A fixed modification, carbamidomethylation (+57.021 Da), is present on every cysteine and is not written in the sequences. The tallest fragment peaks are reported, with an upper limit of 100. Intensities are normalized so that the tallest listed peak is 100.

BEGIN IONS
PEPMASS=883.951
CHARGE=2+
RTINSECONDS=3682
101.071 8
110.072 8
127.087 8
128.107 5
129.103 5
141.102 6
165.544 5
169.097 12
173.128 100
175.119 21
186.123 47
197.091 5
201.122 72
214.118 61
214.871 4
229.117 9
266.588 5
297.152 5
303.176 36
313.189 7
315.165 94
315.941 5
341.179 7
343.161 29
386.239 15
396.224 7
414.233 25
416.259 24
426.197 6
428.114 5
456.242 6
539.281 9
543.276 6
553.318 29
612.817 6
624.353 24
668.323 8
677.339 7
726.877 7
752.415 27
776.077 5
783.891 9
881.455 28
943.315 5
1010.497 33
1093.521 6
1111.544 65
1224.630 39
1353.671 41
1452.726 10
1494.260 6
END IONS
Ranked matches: {"TVNVELTEEQAHIQR": "99%"}
Chemical formula: C74H123N23O27; Backbone bonds with an ion: 13 of 14; Precursor neutral mass: 1765.887 Da; Residues whose order the peaks leave open: T1-V2
Fragment assignments: 175.12 [y1] | 303.18 [y2] | 416.26 [y3] | 553.32 [y4] | 624.35 [y5] | 752.42 [y6] | 881.46 [y7] | 1010.50 [y8] | 1111.54 [y9] | 1224.63 [y10] | 612.82 [y10++] | 1353.67 [y11] | 677.34 [y11++] | 1452.73 [y12] | 726.88 [y12++] | 783.89 [y13++] | 201.12 [b2] | 315.17 [b3] | 414.23 [b4] | 543.28 [b5] | 297.15 [b3-H2O] | 396.22 [b4-H2O] | 173.13 [a2] | 386.24 [a4] | 186.12 [int. VN-CO] | 214.12 [int. VN] | 229.12 [int. VE] | 343.16 [int. NVE] | 456.24 [int. NVEL] | 101.07 [Q immonium] | 110.07 [H immonium]

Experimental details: Protein cleavage by trypsin. MS2 spectra: HCD, acquired on Q Exactive.